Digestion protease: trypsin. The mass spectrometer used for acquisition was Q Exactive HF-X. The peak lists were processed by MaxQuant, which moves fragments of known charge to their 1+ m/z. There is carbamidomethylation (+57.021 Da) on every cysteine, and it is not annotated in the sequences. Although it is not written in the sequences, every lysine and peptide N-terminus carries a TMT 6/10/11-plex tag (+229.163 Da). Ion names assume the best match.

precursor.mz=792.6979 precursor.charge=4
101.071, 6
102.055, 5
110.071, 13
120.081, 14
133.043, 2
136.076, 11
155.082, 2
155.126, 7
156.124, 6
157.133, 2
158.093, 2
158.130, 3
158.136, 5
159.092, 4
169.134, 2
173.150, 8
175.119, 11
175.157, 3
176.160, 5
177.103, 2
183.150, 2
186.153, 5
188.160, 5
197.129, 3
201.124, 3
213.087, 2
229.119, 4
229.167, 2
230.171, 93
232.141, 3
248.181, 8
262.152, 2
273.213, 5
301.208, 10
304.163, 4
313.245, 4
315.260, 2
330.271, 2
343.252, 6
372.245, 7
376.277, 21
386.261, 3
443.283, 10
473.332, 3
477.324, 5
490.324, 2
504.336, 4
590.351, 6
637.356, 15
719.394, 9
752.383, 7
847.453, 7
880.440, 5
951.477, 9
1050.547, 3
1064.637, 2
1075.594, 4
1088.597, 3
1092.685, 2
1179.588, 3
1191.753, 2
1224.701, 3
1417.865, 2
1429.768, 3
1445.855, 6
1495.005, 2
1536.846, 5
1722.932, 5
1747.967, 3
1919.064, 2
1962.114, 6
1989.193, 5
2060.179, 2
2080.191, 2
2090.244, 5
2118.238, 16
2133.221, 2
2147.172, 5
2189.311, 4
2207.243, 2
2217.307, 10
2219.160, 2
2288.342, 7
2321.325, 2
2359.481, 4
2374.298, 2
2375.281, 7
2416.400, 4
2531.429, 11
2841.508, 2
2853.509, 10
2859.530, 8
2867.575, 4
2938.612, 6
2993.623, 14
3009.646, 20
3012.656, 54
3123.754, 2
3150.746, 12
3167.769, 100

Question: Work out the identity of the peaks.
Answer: y1 +K (376.277); y2 +T (477.324); y3 +C (637.356); y4 +D (752.383); y5 +Q (880.440); y6 +A (951.477); y7 +V (1050.547); y8 +E (1179.588); y9 +K (1536.846); y10 +W (1722.932); y11 +K (2080.191); y13 +LQ (2321.325); y18 (2867.575); b1 +A (301.208); b2 +A (372.245); b3 +A (443.283); b4 +F (590.351); b5 +E (719.394); b6 +Q (847.453); b8 +LQ (1088.597); b9 +K (1445.855); b11 +WK (1989.193); b12 +E (2118.238); b13 +V (2217.307); b14 +A (2288.342); b15 +Q (2416.400); b16 +D (2531.429); a1 (273.213); a9 (1417.865); a12 (2090.244); a13 (2189.311); p (3167.769); immonium Q (101.071); immonium E (102.055); immonium F (120.081); immonium C(cam) (133.043); immonium W (159.092); tag ion (230.171)

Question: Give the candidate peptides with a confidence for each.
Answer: AAAFEQLQKWKEVAQDCTK
Assignment confidence: secure, 99%

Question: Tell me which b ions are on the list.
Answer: b1, b2, b3, b4, b5, b6, b8, b9, b11, b12, b13, b14, b15 and b16.

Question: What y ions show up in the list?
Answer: y1, y2, y3, y4, y5, y6, y7, y8, y9, y10, y11, y13 and y18.

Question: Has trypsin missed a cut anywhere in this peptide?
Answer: 2, C-terminal to K9 and K11.